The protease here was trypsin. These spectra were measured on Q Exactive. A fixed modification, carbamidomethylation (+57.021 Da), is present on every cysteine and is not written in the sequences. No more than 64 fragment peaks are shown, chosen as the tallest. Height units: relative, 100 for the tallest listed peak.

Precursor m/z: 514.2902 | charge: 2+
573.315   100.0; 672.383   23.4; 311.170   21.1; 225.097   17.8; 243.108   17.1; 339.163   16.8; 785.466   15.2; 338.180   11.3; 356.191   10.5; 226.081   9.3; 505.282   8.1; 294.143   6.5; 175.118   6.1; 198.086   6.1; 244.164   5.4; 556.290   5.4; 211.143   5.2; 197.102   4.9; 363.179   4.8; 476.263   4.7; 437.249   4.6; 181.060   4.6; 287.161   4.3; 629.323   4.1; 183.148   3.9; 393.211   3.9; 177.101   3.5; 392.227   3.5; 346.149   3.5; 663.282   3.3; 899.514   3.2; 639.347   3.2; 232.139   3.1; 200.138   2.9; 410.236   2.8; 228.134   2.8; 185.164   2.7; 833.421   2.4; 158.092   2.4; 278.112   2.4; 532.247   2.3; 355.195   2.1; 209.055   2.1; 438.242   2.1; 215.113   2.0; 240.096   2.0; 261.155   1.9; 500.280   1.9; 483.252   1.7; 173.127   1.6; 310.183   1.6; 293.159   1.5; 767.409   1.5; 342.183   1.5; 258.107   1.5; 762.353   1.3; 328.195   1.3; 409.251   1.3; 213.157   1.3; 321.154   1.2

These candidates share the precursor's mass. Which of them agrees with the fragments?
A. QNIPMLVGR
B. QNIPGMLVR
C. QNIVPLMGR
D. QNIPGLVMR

QNIVPLMGR, listed as C.

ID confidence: 99%
Fragment ions:
y1-NH3: 158.092
y1: 175.118
int(PL-CO): 183.148
int(IV-CO): 185.164
int(NI-CO): 200.138
int(PL): 211.143
int(IV): 213.157
a2: 215.113
b2-H2O: 225.097
b2-NH3: 226.081
int(NI): 228.134
y2: 232.139
b2: 243.108
y5^2: 287.161
a3: 328.195
b3-H2O: 338.180
b3-NH3: 339.163
int(PLM): 342.183
y3-NH3: 346.149
b3: 356.191
y3: 363.179
b4-H2O: 437.249
y4: 476.263
precursor-H2O^2: 505.282
y5-NH3: 556.290
y5: 573.315
y6: 672.383
y7: 785.466
y8: 899.514